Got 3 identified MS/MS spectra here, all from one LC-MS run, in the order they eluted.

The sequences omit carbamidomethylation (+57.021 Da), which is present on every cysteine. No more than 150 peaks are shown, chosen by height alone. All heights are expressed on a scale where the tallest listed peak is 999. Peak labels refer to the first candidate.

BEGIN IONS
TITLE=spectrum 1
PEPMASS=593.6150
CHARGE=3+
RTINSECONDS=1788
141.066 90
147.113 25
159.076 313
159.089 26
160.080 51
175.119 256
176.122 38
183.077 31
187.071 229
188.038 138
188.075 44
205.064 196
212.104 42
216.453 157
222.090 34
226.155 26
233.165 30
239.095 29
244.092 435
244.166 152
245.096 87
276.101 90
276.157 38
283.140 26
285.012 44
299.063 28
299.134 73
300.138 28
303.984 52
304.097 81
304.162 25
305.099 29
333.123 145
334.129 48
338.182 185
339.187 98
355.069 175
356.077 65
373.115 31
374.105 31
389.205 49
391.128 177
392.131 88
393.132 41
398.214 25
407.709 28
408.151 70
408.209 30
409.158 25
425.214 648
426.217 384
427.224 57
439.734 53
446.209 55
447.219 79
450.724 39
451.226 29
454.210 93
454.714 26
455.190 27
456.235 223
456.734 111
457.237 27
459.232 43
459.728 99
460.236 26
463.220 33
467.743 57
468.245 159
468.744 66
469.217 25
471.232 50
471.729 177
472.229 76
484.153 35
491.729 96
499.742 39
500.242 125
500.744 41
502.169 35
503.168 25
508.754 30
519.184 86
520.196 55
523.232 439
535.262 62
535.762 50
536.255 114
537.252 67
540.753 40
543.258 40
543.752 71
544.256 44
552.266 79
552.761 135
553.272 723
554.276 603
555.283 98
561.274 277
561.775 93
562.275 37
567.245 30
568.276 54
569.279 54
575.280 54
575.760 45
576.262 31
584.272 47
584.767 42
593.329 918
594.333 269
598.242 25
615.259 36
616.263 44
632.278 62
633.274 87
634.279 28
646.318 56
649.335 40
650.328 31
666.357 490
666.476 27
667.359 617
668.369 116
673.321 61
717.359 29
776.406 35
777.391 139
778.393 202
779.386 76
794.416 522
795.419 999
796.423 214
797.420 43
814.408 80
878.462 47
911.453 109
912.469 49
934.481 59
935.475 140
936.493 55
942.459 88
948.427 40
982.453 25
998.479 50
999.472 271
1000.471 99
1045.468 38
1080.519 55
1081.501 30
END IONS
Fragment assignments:
175.119  y1+ +R
304.162  y2+ +E
575.280  y5+ +AAE
646.318  y6+ +A
717.359  y7+ +A
814.408  y8+ +P
407.709  y8++
911.453  y9+ +P
456.235  y9++
183.077  b2-NH3+
1045.468  b11-NH3+
176.122  y1+ 13C
456.734  y9++ 13C
457.237  y9++ 13C2
Putative peptide: AQEGPGQAEPPAAAAEER
Conf.: fairly high
PTMs: none
Another precursor seems to contribute: DAGM(+15.99)QLQSYR (2+, m/z 592.77): b2+ 187.071, b3+ 244.092, y2+ 338.182, b4+ 391.128, y3+ 425.214, y4+ 553.272, b6+ 632.278, y5+ 666.357, y6+ 794.416, y8+ 998.479

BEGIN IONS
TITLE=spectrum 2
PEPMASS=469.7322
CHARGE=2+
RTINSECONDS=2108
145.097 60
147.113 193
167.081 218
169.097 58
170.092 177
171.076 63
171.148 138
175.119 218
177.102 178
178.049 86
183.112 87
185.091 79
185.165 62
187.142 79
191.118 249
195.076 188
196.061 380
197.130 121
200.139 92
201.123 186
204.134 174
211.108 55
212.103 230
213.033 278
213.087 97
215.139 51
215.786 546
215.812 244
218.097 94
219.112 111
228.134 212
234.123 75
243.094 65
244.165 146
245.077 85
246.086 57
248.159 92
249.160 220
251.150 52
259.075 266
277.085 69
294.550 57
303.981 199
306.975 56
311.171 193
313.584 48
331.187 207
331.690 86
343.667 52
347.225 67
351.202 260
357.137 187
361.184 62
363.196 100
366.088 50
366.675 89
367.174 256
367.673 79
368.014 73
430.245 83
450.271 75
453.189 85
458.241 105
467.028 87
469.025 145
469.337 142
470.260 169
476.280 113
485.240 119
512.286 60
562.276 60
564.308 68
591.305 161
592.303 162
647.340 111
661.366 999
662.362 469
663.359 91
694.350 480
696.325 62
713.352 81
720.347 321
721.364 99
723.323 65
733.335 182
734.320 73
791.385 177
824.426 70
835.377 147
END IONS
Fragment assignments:
175.119  y1+ +R
363.196  y3+ +TS
476.280  y4+ +L
591.305  y5+ +D
720.347  y6+ +E
791.385  y7+ +A
219.112  b2+ +FA
191.118  a2+
Putative peptide: FAEDLTSR
Conf.: fairly high
PTMs: none
Another precursor seems to contribute: EM(+15.99)PNVFGK (2+, m/z 469.23): y1+ 147.113, y2+ 204.134, b2+ 277.085, y3+ 351.202, y4+ 450.271, y5+ 564.308, y6+ 661.366

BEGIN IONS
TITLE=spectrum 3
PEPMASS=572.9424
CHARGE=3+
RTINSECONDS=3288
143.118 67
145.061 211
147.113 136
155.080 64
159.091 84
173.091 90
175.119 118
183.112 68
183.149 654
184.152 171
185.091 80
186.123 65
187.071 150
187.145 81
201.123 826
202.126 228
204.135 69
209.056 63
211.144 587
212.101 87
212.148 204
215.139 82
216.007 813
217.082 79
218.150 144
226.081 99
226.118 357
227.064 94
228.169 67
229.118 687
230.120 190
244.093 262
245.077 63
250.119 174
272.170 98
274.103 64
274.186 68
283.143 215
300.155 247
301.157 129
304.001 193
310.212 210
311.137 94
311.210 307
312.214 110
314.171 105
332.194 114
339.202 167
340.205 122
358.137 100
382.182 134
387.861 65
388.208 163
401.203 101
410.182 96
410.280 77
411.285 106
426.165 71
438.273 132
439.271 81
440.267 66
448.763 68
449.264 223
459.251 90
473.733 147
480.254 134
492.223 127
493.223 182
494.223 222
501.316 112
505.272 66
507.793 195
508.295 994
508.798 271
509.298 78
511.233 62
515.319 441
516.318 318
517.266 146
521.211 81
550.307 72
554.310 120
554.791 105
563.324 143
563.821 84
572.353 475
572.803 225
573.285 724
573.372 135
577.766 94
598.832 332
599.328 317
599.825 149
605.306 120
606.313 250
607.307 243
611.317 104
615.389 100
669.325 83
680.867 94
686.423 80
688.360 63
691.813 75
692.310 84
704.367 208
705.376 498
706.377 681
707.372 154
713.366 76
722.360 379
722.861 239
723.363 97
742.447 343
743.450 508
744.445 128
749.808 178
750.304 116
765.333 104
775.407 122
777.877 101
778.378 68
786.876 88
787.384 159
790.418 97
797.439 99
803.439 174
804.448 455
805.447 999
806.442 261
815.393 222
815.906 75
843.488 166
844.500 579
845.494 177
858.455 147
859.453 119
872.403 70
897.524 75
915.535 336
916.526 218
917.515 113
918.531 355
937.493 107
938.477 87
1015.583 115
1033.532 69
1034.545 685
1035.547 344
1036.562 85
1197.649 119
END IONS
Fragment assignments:
175.119  y1+ +R
274.186  y2+ +V
501.316  y4+ +NI
790.418  y7+ +GTM
937.493  y8+ +F
1034.545  y9+ +P
722.360  y13++
786.876  y14++ +E
815.393  y15++ +G
145.061  b2+ +SG
274.103  b3+ +E
777.877  y14-H2O++
722.861  y13++ 13C
723.363  y13++ 13C2
778.378  y14-H2O++ 13C
787.384  y14++ 13C
1035.547  y9+ 13C
Putative peptide: SGEGSQHPFGTMNIVR
Conf.: fairly high
PTMs: none

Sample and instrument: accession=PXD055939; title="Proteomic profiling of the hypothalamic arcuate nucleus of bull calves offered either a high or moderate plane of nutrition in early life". Derived from Bos taurus. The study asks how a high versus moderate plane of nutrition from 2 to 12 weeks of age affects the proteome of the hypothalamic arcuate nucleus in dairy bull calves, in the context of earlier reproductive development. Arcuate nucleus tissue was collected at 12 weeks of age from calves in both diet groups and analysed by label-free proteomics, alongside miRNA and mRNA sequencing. The sample: material: hypothalamic arcuate nucleus. Digestion was done with trypsin. Fragmentation by HCD; spectra measured on Q Exactive HF.